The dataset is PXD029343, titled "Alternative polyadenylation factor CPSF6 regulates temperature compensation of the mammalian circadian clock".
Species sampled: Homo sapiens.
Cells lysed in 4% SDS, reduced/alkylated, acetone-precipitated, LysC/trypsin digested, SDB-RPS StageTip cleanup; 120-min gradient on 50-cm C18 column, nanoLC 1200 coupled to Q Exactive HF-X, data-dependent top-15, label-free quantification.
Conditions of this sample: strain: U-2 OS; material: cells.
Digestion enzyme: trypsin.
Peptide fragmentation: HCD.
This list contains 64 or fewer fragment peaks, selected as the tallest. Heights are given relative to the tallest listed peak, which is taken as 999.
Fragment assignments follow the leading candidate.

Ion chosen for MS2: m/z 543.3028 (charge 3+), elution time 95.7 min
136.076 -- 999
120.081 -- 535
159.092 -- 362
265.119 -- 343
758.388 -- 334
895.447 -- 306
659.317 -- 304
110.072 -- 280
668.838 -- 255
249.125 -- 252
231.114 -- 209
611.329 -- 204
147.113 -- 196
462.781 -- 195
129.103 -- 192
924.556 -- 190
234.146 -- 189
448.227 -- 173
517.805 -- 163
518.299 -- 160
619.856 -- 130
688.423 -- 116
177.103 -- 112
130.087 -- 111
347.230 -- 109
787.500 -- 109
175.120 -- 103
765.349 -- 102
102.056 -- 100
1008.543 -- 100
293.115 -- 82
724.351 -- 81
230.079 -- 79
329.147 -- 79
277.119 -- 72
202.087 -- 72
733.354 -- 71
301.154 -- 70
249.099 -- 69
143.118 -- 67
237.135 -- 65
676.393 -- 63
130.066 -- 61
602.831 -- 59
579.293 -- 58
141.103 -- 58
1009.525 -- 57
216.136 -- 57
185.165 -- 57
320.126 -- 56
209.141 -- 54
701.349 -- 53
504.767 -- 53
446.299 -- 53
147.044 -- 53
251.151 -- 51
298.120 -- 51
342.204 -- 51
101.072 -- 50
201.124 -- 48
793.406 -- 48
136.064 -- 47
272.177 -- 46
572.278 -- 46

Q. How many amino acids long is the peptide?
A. 13 amino acid residues.

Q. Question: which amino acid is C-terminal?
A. Lysine, symbol K.

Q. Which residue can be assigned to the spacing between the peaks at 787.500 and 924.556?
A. A gap of 137.056 fits histidine (H), residue mass 137.059.

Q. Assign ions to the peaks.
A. 101.07 -> imm. Q; 102.06 -> a1; 110.07 -> imm. H; 120.08 -> imm. F; 129.10 -> y1-H2O; 130.09 -> y1-NH3; 147.11 -> y1; 159.09 -> imm. W; 201.12 -> LS internal; 209.14 -> HV-CO internal; 216.14 -> y2-H2O; 234.15 -> y2; 237.14 -> HV internal; 249.13 -> a2; 277.12 -> b2; 342.20 -> VEL internal; 347.23 -> y3; 446.30 -> y4; 462.78 -> y8(2+); 517.81 -> y9-H2O(2+); 518.30 -> y9-NH3(2+); 619.86 -> y10(2+); 676.39 -> y11(2+); 688.42 -> y6; 787.50 -> y7; 924.56 -> y8

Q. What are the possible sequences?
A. EFLWQHVELVLSK - 0.99

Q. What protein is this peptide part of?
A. Nonsense-mediated mRNA decay factor SMG8 (SMG8, Q8ND04), residues 412 to 424.

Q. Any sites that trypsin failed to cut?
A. Zero.